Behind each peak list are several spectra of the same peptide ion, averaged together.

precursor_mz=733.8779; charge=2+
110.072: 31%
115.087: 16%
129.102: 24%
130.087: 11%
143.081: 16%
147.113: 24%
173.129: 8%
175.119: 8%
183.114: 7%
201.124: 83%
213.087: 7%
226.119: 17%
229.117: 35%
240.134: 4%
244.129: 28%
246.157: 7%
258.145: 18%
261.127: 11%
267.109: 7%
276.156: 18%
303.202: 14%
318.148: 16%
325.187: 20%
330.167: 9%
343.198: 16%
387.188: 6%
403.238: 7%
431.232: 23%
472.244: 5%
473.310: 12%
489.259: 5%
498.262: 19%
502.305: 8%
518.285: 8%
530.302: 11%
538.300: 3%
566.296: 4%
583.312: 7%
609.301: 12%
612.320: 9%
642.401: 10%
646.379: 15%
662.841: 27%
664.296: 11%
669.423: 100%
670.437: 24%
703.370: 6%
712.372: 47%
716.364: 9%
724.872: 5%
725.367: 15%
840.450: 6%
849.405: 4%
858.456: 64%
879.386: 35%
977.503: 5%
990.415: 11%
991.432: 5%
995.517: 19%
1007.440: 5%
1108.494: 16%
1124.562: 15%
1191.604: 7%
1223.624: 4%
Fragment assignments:
| m/z | ion |
|---|---|
| 147.113 | y1 +K |
| 276.156 | y2 +E |
| 518.285 | y4 +LE |
| 646.379 | y5 +K |
| 858.456 | y7 +PD |
| 995.517 | y8 +H |
| 498.262 | y8^2+ |
| 1124.562 | y9 +E |
| 1223.624 | y10 +V |
| 612.320 | y10^2+ |
| 662.841 | y11^2+ +T |
| 143.081 | b1 +[Carbamyl]-V |
| 244.129 | b2 +T |
| 343.198 | b3 +V |
| 472.244 | b4 +E |
| 609.301 | b5 +H |
| 1191.604 | b10 |
| 129.102 | y1-18 |
| 130.087 | y1-17 |
| 258.145 | y2-18 |
| 387.188 | y3-18 |
| 840.450 | y7-18 |
| 977.503 | y8-18 |
| 489.259 | y8-18^2+ |
| 226.119 | b2-18 |
| 325.187 | b3-18 |
| 115.087 | a1 |
| 724.872 | prec-18^2+ |
| 725.367 | prec-17^2+ |
| 173.129 | TV-28 internal |
| 183.114 | TV-18 internal |
| 201.124 | TV internal |
| 213.087 | PD internal |
| 229.117 | VE internal |
| 267.109 | EH internal |
| 330.167 | TVE internal |
| 583.312 | PDKLE internal |
| 110.072 | immonium H |
Ranked matches:
- [Carbamyl]-VTVEHPDKLEEK - 0.99
Chemical formula: C63H103N17O23 | Residues whose order the peaks leave open: P6-D7, L9-E10

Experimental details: Species: Escherichia coli. Fragmentation used: HCD.